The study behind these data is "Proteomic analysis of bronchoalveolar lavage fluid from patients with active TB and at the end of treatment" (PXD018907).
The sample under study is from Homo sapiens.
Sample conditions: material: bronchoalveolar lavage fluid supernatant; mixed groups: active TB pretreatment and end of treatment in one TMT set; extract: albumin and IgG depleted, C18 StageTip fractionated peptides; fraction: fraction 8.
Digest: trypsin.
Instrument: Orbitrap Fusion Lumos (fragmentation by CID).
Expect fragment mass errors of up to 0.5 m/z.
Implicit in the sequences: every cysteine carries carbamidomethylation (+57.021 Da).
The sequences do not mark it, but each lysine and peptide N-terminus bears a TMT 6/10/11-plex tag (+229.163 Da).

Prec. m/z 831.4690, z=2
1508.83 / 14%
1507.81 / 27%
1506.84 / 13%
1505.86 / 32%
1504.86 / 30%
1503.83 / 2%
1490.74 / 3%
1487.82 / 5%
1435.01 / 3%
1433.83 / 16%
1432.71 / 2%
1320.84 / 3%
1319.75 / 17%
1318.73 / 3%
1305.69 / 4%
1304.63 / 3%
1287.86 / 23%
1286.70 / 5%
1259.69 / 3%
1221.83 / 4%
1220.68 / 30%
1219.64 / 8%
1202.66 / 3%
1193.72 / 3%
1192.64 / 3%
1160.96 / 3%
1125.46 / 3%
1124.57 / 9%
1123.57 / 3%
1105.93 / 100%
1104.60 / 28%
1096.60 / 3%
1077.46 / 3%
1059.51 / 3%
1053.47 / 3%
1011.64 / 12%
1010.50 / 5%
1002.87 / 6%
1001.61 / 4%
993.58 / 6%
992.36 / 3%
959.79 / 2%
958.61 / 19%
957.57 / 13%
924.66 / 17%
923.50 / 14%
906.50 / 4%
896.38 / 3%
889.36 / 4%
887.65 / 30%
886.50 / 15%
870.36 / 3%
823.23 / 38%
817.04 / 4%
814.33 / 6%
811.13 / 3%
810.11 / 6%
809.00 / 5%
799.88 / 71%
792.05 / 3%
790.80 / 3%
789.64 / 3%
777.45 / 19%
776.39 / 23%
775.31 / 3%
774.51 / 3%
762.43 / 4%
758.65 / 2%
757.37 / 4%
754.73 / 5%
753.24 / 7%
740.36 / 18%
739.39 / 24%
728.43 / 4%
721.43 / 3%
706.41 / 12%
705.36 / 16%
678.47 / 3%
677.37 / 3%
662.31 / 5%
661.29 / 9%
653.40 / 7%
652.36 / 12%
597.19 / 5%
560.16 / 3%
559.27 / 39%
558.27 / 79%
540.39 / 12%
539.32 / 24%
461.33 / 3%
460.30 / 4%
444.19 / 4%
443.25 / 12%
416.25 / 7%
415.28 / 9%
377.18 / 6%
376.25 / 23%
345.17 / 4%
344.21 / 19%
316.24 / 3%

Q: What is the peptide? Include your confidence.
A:
1) NVDFAFSLYK [almost certain]

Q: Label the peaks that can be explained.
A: 316.24 is a1, 344.21 is b1, 376.25 is y1, 377.18 is y1 iso1, 415.28 is a2, 443.25 is b2, 444.19 is b2 iso1, 539.32 is y2, 540.39 is y2 iso1, 558.27 is b3, 559.27 is b3 iso1, 652.36 is y3, 677.37 is a4, 705.36 is b4, 721.43 is y4-18, 739.39 is y4, 776.39 is b5, 886.50 is y5, 906.50 is b6-17, 923.50 is b6, 957.57 is y6, 1010.50 is b7, 1104.60 is y7, 1123.57 is b8, 1202.66 is y8-17, 1219.64 is y8, 1286.70 is b9, 1318.73 is y9

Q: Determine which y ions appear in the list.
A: y1, y2, y3, y4, y5, y6, y7, y8 and y9.

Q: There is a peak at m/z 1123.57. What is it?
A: m/z 1123.57: b8, the first 8 residues (NVDFAFSL), charge 1+.

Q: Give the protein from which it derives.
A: Alpha-1-antichymotrypsin (SERPINA3, P01011), residues 53 to 62; the same sequence is also encoded elsewhere (other genes: 1).

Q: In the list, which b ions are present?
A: b1, b2, b3, b4, b5, b6, b7, b8 and b9.